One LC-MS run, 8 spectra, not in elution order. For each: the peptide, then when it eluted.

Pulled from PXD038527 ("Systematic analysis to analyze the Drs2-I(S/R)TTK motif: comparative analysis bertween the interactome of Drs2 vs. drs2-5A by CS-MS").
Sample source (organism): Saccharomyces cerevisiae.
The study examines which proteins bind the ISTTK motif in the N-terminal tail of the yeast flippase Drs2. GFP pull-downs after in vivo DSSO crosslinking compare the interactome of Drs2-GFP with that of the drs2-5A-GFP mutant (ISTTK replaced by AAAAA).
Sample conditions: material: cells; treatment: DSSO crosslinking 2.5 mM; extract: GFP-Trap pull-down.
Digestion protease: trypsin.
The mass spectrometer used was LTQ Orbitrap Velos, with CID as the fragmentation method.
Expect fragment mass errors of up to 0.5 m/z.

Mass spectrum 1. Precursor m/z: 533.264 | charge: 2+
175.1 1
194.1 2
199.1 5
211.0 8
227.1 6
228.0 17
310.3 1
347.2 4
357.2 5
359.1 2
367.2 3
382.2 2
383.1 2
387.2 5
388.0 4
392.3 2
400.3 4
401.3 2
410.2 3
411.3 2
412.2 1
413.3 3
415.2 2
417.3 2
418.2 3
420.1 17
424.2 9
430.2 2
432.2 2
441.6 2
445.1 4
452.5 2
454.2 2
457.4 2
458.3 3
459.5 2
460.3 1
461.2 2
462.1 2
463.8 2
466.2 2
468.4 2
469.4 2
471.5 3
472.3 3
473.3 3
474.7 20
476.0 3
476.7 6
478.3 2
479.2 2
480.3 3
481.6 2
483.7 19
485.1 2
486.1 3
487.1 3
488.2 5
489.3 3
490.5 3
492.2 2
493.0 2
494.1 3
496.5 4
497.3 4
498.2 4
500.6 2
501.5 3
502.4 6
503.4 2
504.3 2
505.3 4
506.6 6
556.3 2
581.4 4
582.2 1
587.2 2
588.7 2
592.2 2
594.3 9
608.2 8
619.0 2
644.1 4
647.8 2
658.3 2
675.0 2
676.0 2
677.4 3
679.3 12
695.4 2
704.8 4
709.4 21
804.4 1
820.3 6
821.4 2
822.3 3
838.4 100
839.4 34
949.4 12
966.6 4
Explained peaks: 211.0 -> b2-NH3, 228.0 -> b2, 357.2 -> b3, 367.2 -> y3, 420.1 -> y8^2, 424.2 -> y4, 474.7 -> y9-H2O^2, 483.7 -> y9^2, 594.3 -> y6, 709.4 -> y7, 820.3 -> y8-H2O, 838.4 -> y8, 839.4 -> y8 13C, 949.4 -> y9-NH3
Sequence: VQEDGLGGYK (prob. 99%)
Eluted at 31.6 min

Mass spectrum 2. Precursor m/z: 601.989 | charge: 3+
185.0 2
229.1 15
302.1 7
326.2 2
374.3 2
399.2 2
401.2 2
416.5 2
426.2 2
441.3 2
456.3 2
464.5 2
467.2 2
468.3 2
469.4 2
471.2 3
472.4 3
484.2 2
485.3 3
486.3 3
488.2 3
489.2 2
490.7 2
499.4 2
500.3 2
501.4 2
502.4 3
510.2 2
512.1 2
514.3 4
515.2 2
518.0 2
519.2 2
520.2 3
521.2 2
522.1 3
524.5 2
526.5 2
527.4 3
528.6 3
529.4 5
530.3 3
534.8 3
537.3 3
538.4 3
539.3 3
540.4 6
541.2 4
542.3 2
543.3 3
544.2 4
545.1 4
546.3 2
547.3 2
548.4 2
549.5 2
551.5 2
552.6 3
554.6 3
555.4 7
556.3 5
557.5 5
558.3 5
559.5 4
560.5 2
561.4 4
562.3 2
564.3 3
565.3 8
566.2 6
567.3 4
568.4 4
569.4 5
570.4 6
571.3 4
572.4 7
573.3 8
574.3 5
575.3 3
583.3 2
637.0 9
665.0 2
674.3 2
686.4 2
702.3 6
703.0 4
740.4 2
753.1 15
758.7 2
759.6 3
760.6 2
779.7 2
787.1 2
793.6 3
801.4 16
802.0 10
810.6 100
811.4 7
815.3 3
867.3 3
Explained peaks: 374.3 -> y3, 573.3 -> y5, 637.0 -> y11^2, 686.4 -> y6, 753.1 -> y13^2, 801.4 -> y14-H2O^2, 810.6 -> y14^2
Sequence: ALDTMSELKELAQNIK (prob. 99%)
Eluted at 60.4 min

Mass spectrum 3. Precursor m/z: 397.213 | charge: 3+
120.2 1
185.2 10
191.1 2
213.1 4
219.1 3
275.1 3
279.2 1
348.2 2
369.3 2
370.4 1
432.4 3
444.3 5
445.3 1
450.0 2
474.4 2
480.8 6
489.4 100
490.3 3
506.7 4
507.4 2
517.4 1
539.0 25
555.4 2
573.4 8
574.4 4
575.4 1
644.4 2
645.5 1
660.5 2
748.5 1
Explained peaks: 185.2 -> a2, 213.1 -> b2, 275.1 -> y2, 432.4 -> y7^2, 489.4 -> y8^2, 539.0 -> y9^2
Sequence: LVNDAC(+57.02)IEKK (prob. 99%)
Eluted at 23.8 min

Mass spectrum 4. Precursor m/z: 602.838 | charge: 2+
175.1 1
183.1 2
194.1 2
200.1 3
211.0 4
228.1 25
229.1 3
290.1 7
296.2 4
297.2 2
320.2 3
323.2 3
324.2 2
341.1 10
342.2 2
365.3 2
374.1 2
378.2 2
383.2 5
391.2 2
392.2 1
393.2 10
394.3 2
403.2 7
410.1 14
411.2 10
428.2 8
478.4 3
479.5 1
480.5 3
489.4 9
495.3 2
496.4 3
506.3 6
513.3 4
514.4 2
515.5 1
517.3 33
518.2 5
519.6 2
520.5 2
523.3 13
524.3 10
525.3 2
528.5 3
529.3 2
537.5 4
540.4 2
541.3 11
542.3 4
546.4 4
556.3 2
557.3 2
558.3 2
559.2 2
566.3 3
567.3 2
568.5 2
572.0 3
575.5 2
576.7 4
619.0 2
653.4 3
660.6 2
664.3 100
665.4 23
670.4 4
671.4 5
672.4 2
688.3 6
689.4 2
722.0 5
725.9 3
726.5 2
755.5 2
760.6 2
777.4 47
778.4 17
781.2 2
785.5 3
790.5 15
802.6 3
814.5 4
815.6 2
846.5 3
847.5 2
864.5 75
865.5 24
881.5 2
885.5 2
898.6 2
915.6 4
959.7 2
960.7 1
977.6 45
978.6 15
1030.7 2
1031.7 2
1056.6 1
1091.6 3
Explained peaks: 200.1 -> a2, 211.0 -> b2-NH3, 228.1 -> b2, 290.1 -> y2, 323.2 -> b3-H2O, 341.1 -> b3, 403.2 -> y3, 410.1 -> b4-H2O, 428.2 -> b4, 489.4 -> y8^2, 513.3 -> a5, 517.3 -> y4, 518.2 -> y4 13C, 523.3 -> b5-H2O, 541.3 -> b5, 542.3 -> b5 13C, 664.3 -> y5, 665.4 -> y5 13C, 670.4 -> b6-H2O, 671.4 -> b6-NH3, 672.4 -> b6-NH3 13C, 688.3 -> b6, 689.4 -> b6 13C, 777.4 -> y6, 778.4 -> y6 13C, 785.5 -> b7-NH3, 802.6 -> b7, 846.5 -> y7-H2O, 864.5 -> y7, 865.5 -> y7 13C, 915.6 -> b8, 977.6 -> y8, 978.6 -> y8 13C, 1030.7 -> b9, 1091.6 -> y9
Sequence: LNLSLFNIDR (prob. 99%)
Eluted at 60.1 min

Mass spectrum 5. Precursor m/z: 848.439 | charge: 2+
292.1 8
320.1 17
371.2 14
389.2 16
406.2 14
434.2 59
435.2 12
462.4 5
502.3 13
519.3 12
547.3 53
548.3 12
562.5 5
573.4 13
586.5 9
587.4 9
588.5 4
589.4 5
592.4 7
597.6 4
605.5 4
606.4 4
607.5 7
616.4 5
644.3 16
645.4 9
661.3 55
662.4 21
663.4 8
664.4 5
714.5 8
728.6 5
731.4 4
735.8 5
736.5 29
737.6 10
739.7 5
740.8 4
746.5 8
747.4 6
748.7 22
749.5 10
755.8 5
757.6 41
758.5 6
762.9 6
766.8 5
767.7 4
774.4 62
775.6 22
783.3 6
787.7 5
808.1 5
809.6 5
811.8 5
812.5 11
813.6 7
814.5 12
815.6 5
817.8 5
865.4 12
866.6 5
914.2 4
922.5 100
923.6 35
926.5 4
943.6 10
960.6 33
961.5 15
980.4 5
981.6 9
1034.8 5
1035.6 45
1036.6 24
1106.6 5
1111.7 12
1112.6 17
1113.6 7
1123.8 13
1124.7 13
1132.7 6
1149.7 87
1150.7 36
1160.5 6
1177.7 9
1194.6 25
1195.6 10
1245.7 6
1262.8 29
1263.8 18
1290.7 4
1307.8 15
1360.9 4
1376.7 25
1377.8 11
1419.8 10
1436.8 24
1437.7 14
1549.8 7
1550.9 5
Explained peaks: 292.1 -> a3, 320.1 -> b3, 389.2 -> y3, 406.2 -> a4, 434.2 -> b4, 435.2 -> b4 13C, 502.3 -> y4, 519.3 -> a5, 547.3 -> b5, 548.3 -> b5 13C, 573.4 -> y5, 644.3 -> b6-NH3, 661.3 -> b6, 662.4 -> b6 13C, 736.5 -> y6, 737.6 -> y6 13C, 757.6 -> y13^2, 774.4 -> b7, 775.6 -> b7 13C, 814.5 -> b8-NH3, 815.6 -> b8-NH3 13C, 865.4 -> y7, 866.6 -> y7 13C, 922.5 -> y8, 923.6 -> y8 13C, 943.6 -> b9-NH3, 960.6 -> b9, 961.5 -> b9 13C, 1035.6 -> y9, 1036.6 -> y9 13C, 1106.6 -> b10-NH3, 1123.8 -> b10, 1132.7 -> y10-NH3, 1149.7 -> y10, 1150.7 -> y10 13C, 1177.7 -> b11-NH3, 1194.6 -> b11, 1195.6 -> b11 13C, 1245.7 -> y11-NH3, 1262.8 -> y11, 1263.8 -> y11 13C, 1290.7 -> b12-NH3, 1307.8 -> b12, 1376.7 -> y12, 1377.8 -> y12 13C, 1419.8 -> b13-NH3, 1436.8 -> b13, 1437.7 -> b13 13C, 1549.8 -> b14, 1550.9 -> b14 13C
Sequence: (-17.03)-QAHNLNLGEYALELK (prob. 99%)
Eluted at 56.8 min

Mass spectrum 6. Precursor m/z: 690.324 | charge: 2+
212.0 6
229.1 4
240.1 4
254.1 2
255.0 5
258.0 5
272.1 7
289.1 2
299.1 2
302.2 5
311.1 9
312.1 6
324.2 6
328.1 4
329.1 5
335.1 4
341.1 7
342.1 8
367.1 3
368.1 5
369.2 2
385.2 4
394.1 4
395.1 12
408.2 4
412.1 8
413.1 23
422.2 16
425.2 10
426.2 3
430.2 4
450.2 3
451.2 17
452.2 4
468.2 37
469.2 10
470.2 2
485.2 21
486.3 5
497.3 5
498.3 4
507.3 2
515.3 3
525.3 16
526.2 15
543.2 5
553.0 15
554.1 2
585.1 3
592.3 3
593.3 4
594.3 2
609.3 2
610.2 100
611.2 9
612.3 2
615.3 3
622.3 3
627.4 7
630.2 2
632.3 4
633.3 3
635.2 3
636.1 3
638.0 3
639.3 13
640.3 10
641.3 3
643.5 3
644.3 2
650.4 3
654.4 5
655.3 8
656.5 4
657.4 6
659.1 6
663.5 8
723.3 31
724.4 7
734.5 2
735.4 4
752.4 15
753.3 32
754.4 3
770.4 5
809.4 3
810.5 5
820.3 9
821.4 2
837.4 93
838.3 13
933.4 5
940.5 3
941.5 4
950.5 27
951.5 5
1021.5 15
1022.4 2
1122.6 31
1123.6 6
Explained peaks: 240.1 -> b2-H2O, 258.0 -> b2, 335.1 -> y2, 341.1 -> b3-H2O, 342.1 -> b3-NH3, 412.1 -> b4-H2O, 413.1 -> b4-NH3, 422.2 -> y3, 430.2 -> b4, 515.3 -> a5, 525.3 -> b5-H2O, 543.2 -> b5, 553.0 -> y4 or y10-H2O^2, 610.2 -> y5, 611.2 -> y5 13C, 639.3 -> b6-H2O, 657.4 -> b6, 723.3 -> y6, 724.4 -> y6 13C, 752.4 -> b7-H2O, 753.3 -> b7-NH3, 754.4 -> b7-NH3 13C, 770.4 -> b7, 809.4 -> b8-H2O, 810.5 -> b8-NH3, 820.3 -> y7-NH3, 821.4 -> y7-NH3 13C, 837.4 -> y7, 838.3 -> y7 13C, 933.4 -> y8-NH3, 940.5 -> b9-H2O, 941.5 -> b9-NH3, 950.5 -> y8, 951.5 -> y8 13C, 1021.5 -> y9, 1022.4 -> y9 13C, 1122.6 -> y10, 1123.6 -> y10 13C
Sequence: QETAINIGMSC(+57.02)R (prob. 99%)
Eluted at 40.9 min

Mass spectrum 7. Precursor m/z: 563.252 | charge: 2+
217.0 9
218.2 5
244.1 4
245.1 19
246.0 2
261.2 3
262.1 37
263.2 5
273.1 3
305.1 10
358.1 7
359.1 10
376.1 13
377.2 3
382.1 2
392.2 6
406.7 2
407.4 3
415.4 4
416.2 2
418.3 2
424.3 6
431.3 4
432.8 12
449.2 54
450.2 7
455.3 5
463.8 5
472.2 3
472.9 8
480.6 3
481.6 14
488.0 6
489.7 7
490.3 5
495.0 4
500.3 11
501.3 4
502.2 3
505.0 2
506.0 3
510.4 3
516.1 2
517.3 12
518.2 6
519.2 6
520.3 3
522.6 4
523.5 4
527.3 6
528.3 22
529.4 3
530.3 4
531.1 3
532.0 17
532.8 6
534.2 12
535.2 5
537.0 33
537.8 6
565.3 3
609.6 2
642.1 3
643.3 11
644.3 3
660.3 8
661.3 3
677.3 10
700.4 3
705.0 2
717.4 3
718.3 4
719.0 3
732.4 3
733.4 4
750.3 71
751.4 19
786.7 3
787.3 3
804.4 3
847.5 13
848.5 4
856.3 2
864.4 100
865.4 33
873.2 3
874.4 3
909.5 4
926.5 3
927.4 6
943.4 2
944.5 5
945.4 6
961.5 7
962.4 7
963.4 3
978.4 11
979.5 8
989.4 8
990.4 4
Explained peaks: 218.2 -> y2, 244.1 -> b2-H2O, 245.1 -> b2-NH3, 262.1 -> b2, 305.1 -> y3, 358.1 -> b3-H2O, 359.1 -> b3-NH3, 376.1 -> b3, 377.2 -> b3 13C, 392.2 -> y4, 432.8 -> y8^2, 449.2 -> y5, 450.2 -> y5 13C, 534.2 -> a4, 660.3 -> b5-NH3, 661.3 -> b5-NH3 13C, 677.3 -> b5, 733.4 -> y7-NH3, 750.3 -> y7, 751.4 -> y7 13C, 804.4 -> b7-NH3, 864.4 -> y8, 865.4 -> y8 13C, 978.4 -> y9, 979.5 -> y9 13C
Sequence: FNNWDGSSAK (prob. 99%)
Eluted at 32.0 min

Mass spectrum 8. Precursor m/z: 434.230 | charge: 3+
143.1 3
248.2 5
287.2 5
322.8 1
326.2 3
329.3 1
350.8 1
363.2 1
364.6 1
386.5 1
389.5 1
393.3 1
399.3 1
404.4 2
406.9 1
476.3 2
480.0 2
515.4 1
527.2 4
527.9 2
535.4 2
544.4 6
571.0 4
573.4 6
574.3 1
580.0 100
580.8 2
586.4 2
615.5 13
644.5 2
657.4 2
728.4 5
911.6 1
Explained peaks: 143.1 -> b2, 248.2 -> y2, 287.2 -> y5^2, 480.0 -> y9^2, 527.2 -> b11^2, 544.4 -> y10^2, 571.0 -> y11-H2O^2, 573.4 -> y5, 574.3 -> y5 13C, 580.0 -> y11^2, 615.5 -> y12^2, 728.4 -> b8
Sequence: AAAEKADAPIDTK (prob. 99%)
Eluted at 21.3 min